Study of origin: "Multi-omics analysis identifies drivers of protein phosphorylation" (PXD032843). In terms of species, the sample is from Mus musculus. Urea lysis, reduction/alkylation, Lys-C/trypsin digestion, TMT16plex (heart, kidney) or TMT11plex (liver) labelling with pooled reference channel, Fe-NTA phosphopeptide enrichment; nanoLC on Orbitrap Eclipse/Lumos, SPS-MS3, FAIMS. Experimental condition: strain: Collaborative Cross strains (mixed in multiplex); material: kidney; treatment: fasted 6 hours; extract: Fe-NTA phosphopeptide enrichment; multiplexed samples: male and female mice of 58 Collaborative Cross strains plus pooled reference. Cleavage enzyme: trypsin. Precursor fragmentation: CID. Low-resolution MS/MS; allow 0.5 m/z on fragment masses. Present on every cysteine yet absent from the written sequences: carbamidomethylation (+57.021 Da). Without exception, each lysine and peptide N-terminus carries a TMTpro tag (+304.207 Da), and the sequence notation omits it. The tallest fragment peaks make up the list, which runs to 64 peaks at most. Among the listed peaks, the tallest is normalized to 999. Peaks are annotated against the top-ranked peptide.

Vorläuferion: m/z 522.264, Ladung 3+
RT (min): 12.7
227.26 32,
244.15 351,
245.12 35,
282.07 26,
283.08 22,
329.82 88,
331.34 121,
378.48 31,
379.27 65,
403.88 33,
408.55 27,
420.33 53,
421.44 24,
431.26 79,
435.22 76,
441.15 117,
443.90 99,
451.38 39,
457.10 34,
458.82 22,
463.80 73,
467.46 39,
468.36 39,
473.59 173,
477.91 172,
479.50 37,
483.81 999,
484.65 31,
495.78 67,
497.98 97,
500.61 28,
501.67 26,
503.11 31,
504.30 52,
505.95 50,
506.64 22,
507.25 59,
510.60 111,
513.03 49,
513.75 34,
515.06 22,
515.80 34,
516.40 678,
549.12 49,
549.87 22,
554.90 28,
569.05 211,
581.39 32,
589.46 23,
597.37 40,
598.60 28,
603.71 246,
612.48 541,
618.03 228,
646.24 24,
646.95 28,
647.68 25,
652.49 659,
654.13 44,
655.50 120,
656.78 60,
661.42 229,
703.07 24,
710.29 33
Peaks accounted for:
mz,ion
244.15,y2
329.82,b3-H3PO4++
331.34,y3
441.15,b9-H3PO4+++ or b8+++
443.90,b5-H3PO4++
473.59,b9+++
483.81,b5-H2O++
516.40,precursor-H2O+++
569.05,b7-H3PO4++
581.39,y5
589.46,b2
612.48,b8-H3PO4++
618.03,b7++
652.49,b8-H2O++
661.42,b8++
Candidate sequences:
1) RQS(+79.97)VELHSPQ [secure, 99%]
Modified residues: phosphorylation on S3; Molecular formula: C57[13C]7H107N18[15N]2O23P; Share of listed intensity explained: 65%; Cleavages seen: 5 of 9; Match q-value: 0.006; Source protein: Aquaporin-2 (Aqp2, P56402); Position in protein: 254-263; Measured neutral mass: 1563.770 Da; Termini: one end was not made by the enzyme